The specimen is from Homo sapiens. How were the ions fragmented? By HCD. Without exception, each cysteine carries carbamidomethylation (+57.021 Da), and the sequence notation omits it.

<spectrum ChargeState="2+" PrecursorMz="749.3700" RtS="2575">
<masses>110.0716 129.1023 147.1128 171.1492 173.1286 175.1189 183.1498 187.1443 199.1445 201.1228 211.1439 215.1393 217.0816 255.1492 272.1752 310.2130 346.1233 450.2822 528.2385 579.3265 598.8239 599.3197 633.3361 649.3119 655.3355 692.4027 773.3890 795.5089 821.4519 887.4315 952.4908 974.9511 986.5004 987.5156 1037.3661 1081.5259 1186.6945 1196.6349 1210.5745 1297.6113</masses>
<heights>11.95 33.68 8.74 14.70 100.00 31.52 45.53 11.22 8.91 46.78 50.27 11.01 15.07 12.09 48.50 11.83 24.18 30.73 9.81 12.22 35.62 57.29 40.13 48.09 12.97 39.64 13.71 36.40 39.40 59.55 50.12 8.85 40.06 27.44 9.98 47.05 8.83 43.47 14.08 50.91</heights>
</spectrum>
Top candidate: SLSEEMELEFRK (almost certain)
PTMs: none; From protein: Prolyl 3-hydroxylase 1 (P3H1, Q32P28); Protein positions: 131-142; Observed mass: 1496.725 Da
Assigned peaks:
  129.10 y1-18
  147.11 y1
  173.13 a2
  201.12 b2
  217.08 internal SE
  346.12 internal SEE
  450.28 y3
  579.33 y4
  649.31 y10^2+
  692.40 y5
  821.45 y6
  952.49 y7
  1081.53 y8
  1210.57 y9
  1297.61 y10